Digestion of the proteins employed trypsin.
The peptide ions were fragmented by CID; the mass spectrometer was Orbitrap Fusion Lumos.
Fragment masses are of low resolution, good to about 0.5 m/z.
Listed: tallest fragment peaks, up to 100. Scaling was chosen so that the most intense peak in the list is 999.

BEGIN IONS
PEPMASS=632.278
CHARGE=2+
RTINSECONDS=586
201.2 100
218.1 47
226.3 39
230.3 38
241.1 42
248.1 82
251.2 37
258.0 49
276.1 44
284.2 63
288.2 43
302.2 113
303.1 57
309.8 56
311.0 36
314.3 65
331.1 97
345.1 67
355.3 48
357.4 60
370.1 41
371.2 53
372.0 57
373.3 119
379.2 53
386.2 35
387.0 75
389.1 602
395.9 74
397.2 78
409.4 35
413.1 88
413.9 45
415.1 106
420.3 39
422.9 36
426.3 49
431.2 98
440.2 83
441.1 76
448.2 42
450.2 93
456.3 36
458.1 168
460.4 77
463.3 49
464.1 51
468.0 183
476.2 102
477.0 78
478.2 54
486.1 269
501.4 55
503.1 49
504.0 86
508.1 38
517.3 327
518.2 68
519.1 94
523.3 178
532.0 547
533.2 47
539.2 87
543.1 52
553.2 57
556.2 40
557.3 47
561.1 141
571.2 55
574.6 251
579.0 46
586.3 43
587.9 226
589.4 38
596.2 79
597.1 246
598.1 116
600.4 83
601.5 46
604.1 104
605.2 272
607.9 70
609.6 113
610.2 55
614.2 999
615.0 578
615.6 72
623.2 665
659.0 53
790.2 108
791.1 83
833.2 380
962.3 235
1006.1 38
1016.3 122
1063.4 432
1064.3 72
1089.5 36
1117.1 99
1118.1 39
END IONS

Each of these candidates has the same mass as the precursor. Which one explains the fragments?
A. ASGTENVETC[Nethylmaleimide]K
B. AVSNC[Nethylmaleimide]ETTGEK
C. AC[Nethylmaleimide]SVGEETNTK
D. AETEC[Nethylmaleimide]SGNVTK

D
For the b and y ions, the match counts are 7 for A, 8 for B, 8 for C and 15 for D.

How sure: 99%
Ions assigned:
ion	m/z
y2+	248.1
b4-H2O+	413.1
y9-H2O++	523.3
y9++	532.0
y10++	597.1
y6+	605.2
parent-H2O++	623.2
y7+	833.2
y8+	962.3
b9+	1016.3
y9+	1063.4
y9+ isotope	1064.3